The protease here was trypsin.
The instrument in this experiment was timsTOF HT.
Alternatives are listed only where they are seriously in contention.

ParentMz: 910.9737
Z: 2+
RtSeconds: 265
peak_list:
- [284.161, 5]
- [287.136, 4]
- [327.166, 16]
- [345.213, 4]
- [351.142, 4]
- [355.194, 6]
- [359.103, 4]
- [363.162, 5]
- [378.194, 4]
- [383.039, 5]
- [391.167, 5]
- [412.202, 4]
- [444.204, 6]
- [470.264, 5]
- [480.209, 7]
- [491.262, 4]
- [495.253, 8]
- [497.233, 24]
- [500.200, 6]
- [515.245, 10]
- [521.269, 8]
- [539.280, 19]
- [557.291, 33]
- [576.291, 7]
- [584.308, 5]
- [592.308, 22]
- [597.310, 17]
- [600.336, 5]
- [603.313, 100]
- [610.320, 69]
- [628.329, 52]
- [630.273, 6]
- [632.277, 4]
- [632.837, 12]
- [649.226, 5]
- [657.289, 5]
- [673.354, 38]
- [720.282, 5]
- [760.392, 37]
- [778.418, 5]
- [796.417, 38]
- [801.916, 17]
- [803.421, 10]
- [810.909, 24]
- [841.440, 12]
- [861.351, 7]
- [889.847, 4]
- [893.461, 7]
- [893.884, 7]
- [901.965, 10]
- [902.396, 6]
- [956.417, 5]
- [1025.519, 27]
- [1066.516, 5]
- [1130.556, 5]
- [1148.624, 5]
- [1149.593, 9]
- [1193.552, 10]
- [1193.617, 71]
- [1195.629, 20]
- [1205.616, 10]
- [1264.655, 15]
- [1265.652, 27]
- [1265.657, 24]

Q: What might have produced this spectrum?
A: LSTPSAAPAPSPAPAQETK (99%)

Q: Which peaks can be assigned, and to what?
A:
* 576.291 = y5
* 673.354 = y6
* 841.440 = y8
* 1025.519 = y10
* 1193.617 = y12
* 597.310 = y12^2+
* 1264.655 = y13
* 632.837 = y13^2+
* 760.392 = y16^2+
* 810.909 = y17^2+
* 557.291 = b6
* 628.329 = b7
* 796.417 = b9
* 893.461 = b10
* 801.916 = y17-18^2+
* 284.161 = b3-18
* 539.280 = b6-18
* 610.320 = b7-18
* 778.418 = b9-18
* 600.336 = a7
* 901.965 = parent-18^2+
* 327.166 = PSAA internal
* 495.253 = PSAAPA internal
* 521.269 = PAPSPA internal

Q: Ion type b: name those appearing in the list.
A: b6, b7, b9 and b10.